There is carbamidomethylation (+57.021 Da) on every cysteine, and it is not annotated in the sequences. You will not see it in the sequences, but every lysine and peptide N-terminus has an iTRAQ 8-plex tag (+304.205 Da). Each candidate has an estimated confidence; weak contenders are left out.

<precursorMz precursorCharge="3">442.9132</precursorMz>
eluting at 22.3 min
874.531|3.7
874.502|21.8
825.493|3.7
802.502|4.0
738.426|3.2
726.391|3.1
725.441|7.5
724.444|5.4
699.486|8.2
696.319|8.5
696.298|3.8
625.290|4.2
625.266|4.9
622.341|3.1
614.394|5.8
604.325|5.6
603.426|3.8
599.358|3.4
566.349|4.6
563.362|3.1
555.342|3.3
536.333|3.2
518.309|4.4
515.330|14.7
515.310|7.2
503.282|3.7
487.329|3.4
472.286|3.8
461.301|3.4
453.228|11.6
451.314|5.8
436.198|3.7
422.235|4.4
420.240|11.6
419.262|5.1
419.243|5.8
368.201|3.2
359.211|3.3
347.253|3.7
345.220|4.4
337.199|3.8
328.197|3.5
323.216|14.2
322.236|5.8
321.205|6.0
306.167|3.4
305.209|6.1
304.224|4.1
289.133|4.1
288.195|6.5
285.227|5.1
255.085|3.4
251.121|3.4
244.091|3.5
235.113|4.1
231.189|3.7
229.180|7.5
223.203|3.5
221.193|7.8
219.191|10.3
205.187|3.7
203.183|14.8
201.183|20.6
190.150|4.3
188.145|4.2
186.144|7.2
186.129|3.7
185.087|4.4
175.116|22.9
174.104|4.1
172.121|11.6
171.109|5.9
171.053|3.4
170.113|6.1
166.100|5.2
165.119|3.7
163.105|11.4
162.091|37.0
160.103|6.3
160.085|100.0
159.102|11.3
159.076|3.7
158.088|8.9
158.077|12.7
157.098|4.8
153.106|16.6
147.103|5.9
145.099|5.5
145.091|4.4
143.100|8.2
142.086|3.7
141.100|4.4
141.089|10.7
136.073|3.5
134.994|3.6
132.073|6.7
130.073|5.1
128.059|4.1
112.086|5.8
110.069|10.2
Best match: RAVAGDFMR (probable, 90%)
Modifications: only the fixed ones; Molecular formula: C50[13C]7H95N18[15N]O15S; Calculated mass: 1325.7181 Da; Precursor error: -0.2 ppm; Share of listed intensity explained: 14%; Backbone bonds with an ion: 4 of 8; Source protein: Peptidyl-prolyl cis-trans isomerase FKBP10 (Fkbp10, Q61576); Precursor neutral mass: 1325.718 Da
Fragment assignments:
112.086	imm. R-NH3
175.116	y1
289.133	y2-NH3
436.198	y3-NH3
453.228	y3
515.330	b2-NH3
603.426	a3
614.394	b3-NH3
625.266	y5
696.319	y6
874.502	b6

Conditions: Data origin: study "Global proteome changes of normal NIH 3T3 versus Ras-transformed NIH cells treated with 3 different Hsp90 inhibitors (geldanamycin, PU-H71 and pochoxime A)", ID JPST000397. The origin of the sample is Mus musculus. Sample conditions: material: cultured fibroblast cells; time: 24 h treatment; medium: DMEM with 10% fetal bovine serum; mixed in run: normal NIH-3T3 and Ras-transformed NIH-3T3 cells treated with vehicle (DMSO), geldanamycin, PU-H71 or pochoxime A. The peptides come from proteins digested with trypsin. Instrument for these spectra: TripleTOF 5600.